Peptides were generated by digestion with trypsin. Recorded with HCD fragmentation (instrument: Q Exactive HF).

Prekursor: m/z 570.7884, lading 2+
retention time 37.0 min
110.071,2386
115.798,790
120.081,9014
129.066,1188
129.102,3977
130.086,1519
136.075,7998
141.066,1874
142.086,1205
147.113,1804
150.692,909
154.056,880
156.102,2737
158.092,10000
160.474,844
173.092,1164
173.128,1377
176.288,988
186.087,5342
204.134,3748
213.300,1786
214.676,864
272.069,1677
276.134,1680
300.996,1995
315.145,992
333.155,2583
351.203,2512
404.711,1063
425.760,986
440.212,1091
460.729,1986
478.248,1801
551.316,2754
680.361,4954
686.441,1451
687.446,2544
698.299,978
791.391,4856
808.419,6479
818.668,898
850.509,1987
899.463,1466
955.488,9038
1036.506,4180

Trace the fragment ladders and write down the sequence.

The 2+ precursor at m/z 570.7884 corresponds to a neutral mass of 1139.562 Da.

We read the y series from the C-terminus, starting from water plus a proton (19.018):
y1 147.113: +128.095 = K
y2 204.134: +57.021 = G
y3 351.203: +147.069 = F
y? 551.316: +200.113 = possibly L/I + S, or T + V (order not shown)
y? 680.361: +129.045 = E
y? 808.419: +128.058 = Q
y? 955.488: +147.069 = F
From the last y ion to the whole peptide (MH+): 185.08 = possibly A + N, or G + Q (order not shown)

Reading from the N-terminal end, the b series starts at a proton (1.007):
b2 186.087: +185.080 = possibly A + N, or G + Q (order not shown)
b3 333.155: +147.068 = F

Combined: [gap 185.080]FQE[gap 200.113]FGK. These steps give only the mass of each gap.

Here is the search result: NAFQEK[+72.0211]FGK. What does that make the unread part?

185.080 Da is NA, whose residues add up to 185.080.
200.113 Da is K[+72.0211], whose residues add up to 200.116.
Its calculated mass is 1139.561 Da, and the precursor gives 1139.562.

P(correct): 90%
Ion assignments:
- 147.113: y1
- 204.134: y2
- 351.203: y3
- 551.316: y4
- 680.361: y5
- 808.419: y6
- 404.711: y6^2
- 955.488: y7
- 478.248: y7^2
- 186.087: b2
- 333.155: b3
- 129.102: y1-H2O
- 130.086: y1-NH3
- 791.391: y6-NH3
- 315.145: b3-H2O
- 158.092: a2
- 276.134: int(FQ)
- 120.081: Imm-F